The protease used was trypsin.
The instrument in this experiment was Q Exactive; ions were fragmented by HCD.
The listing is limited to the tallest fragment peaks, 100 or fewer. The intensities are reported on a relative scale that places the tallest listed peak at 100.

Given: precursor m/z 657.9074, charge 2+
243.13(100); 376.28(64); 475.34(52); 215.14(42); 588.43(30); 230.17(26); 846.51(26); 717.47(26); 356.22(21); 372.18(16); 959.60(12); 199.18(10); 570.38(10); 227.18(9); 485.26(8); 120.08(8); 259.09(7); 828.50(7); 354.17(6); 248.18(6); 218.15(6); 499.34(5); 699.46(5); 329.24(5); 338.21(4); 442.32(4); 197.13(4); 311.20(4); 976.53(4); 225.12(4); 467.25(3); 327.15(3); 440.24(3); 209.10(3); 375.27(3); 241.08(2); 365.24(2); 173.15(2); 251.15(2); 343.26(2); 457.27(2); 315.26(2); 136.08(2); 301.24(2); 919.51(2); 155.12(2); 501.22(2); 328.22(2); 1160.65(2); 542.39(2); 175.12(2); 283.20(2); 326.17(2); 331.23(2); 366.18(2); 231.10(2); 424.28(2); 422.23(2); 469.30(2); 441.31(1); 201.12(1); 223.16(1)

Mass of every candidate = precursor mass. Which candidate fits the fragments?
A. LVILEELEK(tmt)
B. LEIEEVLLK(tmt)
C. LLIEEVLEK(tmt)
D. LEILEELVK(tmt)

Candidate D: LEILEELVK(tmt). Matched b and y ion counts: 1 for A, 5 for B, 5 for C and 9 for D.

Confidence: near certain, 99%
Fragment matches:
243.13 b2
376.28 y1
475.34 y2
215.14 a2
588.43 y3
230.17 cleaved tag
846.51 y5
717.47 y4
356.22 b3
372.18 int. LEE
959.60 y6
199.18 int. IL-CO
227.18 int. IL
485.26 int. EILE
259.09 int. EE
828.50 y5-H2O
354.17 int. LEE-H2O
699.46 y4-H2O
338.21 b3-H2O
225.12 b2-H2O
241.08 int. EE-H2O
328.22 a3
231.10 int. EE-CO
469.30 b4
441.31 a4